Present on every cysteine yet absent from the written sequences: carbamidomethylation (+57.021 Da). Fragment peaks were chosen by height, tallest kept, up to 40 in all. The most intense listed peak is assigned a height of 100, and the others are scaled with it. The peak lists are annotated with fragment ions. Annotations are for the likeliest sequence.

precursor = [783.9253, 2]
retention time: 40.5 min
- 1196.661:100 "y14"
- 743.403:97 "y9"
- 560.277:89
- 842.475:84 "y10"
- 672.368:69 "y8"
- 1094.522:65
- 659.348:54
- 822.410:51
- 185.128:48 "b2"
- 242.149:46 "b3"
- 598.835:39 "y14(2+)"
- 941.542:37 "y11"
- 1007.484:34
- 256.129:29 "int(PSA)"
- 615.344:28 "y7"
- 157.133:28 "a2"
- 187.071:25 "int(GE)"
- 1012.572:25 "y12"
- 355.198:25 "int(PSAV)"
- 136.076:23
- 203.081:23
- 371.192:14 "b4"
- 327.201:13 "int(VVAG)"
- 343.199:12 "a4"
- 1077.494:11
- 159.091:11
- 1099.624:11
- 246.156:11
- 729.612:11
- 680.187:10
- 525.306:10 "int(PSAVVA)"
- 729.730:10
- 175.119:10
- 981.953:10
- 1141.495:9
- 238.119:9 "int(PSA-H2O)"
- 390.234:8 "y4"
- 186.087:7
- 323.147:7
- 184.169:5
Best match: ALGEPSAVVAGPAGTAAK, 0.99
PTMs: none
Calculated monoisotopic mass: 1565.8413 Da
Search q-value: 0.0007
Measured neutral mass: 1565.836 Da
Residues the ladder does not order: A1-L2, P5-S6, P12-G14, T15-K18

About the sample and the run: The peptides result from digestion with trypsin. The instrument was Q Exactive, and the fragmentation method was HCD.